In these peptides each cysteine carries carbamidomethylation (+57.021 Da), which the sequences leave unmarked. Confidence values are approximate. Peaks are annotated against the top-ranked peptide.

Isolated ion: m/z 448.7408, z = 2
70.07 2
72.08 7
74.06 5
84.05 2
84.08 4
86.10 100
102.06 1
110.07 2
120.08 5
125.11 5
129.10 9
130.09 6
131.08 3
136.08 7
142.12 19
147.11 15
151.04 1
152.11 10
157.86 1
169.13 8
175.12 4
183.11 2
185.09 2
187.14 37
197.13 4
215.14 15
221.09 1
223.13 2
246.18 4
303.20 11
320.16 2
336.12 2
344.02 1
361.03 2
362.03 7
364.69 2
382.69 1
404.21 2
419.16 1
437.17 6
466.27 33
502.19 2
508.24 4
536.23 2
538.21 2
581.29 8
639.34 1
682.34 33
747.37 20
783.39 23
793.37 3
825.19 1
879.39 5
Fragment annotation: 147.11 (y1); 246.18 (y2); 303.20 (y3); 466.27 (y4); 581.29 (y5); 682.34 (y6); 783.39 (y7); 215.14 (b2); 129.10 (y1-H2O); 130.09 (y1-NH3); 197.13 (b2-H2O); 187.14 (a2); 221.09 (YG internal); 320.16 (YGV internal); 336.12 (DYG internal); 437.17 (TDYG internal); 72.08 (immonium V); 74.06 (immonium T); 84.08 (immonium K-NH3); 86.10 (immonium L/I); 136.08 (immonium Y)
Possible identities: {"LTTDYGVK": 0.99}
Monoisotopic mass: 895.4651 Da
Share of listed intensity explained: 73%
Backbone bonds with an ion: 7 of 7
Organism: Sordaria macrospora
Neutral mass: 895.467 Da

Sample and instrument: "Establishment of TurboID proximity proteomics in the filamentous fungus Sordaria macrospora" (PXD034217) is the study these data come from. The sample comes from Sordaria macrospora. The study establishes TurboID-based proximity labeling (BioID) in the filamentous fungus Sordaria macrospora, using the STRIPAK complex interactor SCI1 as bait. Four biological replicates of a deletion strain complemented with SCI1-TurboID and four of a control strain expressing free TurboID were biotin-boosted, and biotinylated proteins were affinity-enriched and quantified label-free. Mycelium ground in liquid nitrogen, lysed, SDS-denatured; biotinylated proteins enriched on Strep-Tactin Sepharose, short SDS-PAGE, in-gel trypsin digest, C18 StageTips; nanoLC C18 50 cm, Q Exactive HF, HCD, label-free quantification (MaxQuant). Sample conditions: material: mycelium; medium: Sordaria Westergaard's medium with 50 nM biotin and 40 mg/L arginine; time: 4 days growth; treatment: biotin boost 10 µM, 30 min; extract: biotin affinity purification (Strep-Tactin). Digested with trypsin. The spectra were recorded on Q Exactive HF. Fragment m/z values are singly charged equivalents where a charge could be assigned, and as recorded otherwise.